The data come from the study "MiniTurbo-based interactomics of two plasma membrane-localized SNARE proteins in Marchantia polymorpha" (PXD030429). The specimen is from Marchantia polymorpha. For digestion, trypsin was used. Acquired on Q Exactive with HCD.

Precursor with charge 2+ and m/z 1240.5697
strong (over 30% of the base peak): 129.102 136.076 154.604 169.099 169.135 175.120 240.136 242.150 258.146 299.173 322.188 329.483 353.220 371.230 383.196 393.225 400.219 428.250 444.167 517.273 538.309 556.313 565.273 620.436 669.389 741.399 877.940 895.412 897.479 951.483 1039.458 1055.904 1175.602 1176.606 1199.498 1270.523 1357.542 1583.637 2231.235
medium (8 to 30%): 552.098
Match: (+43.01)-LTLGQINNPESAC(+57.02)GSC(+57.02)GLGDAFR (confidence 90%)
PTMs: carbamylation on the N-terminus, carbamidomethylation on C13 and carbamidomethylation on C16 | Formula: C101H162N32O37S2 | Share of listed intensity explained: 65% | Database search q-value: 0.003 | Organism: Marchantia polymorpha | Precursor neutral mass: 2479.125 Da
Labelled peaks: 129.102 is a_1, 175.120 is y_1, 240.136 is b_2-H2O, 242.150 is int QI, 258.146 is b_2, 299.173 is int LGQ, 322.188 is y_2, 353.220 is b_3-H2O, 371.230 is b_3, 393.225 is y_3, 400.219 is int TLGQ, 428.250 is b_4, 538.309 is b_5-H2O, 556.313 is b_5, 565.273 is y_5, 669.389 is b_6, 895.412 is y_8, 897.479 is b_8, 1039.458 is y_10, 1199.498 is y_11, 1270.523 is y_12, 1357.542 is y_13, 1583.637 is y_15